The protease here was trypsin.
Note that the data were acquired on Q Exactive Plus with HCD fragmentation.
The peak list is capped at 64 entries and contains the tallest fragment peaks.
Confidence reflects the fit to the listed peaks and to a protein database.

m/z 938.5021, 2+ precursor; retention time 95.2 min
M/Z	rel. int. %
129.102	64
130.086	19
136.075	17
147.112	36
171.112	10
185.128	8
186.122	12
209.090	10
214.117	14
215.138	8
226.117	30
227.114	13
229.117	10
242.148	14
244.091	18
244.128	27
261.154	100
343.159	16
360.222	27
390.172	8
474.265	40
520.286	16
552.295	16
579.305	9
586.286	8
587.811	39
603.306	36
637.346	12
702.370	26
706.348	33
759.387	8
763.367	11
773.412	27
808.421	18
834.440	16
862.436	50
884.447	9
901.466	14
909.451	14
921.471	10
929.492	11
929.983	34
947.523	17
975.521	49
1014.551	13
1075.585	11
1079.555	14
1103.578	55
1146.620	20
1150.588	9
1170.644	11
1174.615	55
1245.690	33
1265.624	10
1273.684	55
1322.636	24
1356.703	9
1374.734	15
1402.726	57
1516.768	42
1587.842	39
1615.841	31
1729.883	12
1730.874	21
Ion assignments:
147.112,y1 +K
261.154,y2 +N
360.222,y3 +V
474.265,y4 +N
603.306,y5 +E
702.370,y6 +V
773.412,y7 +A
901.466,y8 +Q
1014.551,y9 +L
1170.644,y11 +GV
1356.703,y13 +GQ[Deamidated]
520.286,b4
706.348,b6 +GQ[Deamidated]
763.367,b7 +G
862.436,b8 +V
975.521,b9 +L
1103.578,b10 +Q
552.295,b10++
1174.615,b11 +A
587.811,b11++
1273.684,b12 +V
637.346,b12++
1402.726,b13 +E
1516.768,b14 +N
1615.841,b15 +V
808.421,b15++
1729.883,b16 +N
129.102,y1-H2O
130.086,y1-NH3
244.128,y2-NH3
586.286,y5-NH3
884.447,y8-NH3
227.114,b2-NH3
390.172,b3-NH3
834.440,a8
947.523,a9
1075.585,a10
1146.620,a11
1245.690,a12
1374.734,a13
1587.842,a15
929.492,precursor-H2O++
929.983,precursor-NH3++
171.112,internal-LG
186.122,internal-NV-CO
214.117,internal-NV
229.117,internal-VE
242.148,internal-LQ
244.091,internal-EN
343.159,internal-VEN
136.075,immonium Y
1730.874,b16 isotope
Top candidate: SRYLGQ[Deamidated]GVLQAVENVNK (confidence 98%)
Modified residues: deamidation on Q6 | Molecular formula: C81H134N24O27 | Monoisotopic mass: 1874.9850 Da | Error: +2.5 ppm | Intensity explained: 90% | Cleavages seen: 12 of 16 | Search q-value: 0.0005 | Order taken from the database: S1-L4, G5-Q6